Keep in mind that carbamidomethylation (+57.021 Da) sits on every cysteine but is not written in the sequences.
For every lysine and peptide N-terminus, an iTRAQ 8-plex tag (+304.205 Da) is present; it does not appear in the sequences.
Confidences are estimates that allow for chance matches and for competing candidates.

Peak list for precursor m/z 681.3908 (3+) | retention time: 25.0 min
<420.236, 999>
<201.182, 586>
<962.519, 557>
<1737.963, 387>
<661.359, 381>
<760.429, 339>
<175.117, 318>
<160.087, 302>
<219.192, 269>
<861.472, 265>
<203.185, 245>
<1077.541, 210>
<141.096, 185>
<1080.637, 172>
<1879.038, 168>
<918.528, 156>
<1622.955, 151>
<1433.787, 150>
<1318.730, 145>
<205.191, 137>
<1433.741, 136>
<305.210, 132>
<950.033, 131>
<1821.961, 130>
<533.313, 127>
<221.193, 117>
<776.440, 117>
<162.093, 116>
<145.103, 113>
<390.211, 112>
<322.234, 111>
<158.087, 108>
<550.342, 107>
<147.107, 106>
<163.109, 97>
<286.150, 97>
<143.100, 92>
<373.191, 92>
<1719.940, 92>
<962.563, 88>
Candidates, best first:
1. DIKDTTVGTLSQR | 99%
Elemental formula: C73[13C]14H152N24[15N]2O29
Share of listed intensity explained: 46%
Backbone bonds with an ion: 9 of 12
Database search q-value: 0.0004
Species: Mus musculus
Precursor neutral mass: 2041.151 Da
Residues the ladder does not order: G8-L10, S11-Q12
Ion assignments: 175.117 [y1], 390.211 [y3], 661.359 [y6], 760.429 [y7], 861.472 [y8], 962.519 [y9], 1077.541 [y10], 1622.955 [y12], 420.236 [b1], 533.313 [b2], 1080.637 [b4], 286.150 [y2-NH3], 305.210 [intact tag]

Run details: organism=Mus musculus. Experimental condition: material: cultured fibroblast cells; time: 24 h treatment; medium: DMEM with 10% fetal bovine serum; mixed in run: normal NIH-3T3 and Ras-transformed NIH-3T3 cells treated with vehicle (DMSO), geldanamycin, PU-H71 or pochoxime A. Proteins were digested with trypsin. The mass spectrometer was TripleTOF 5600.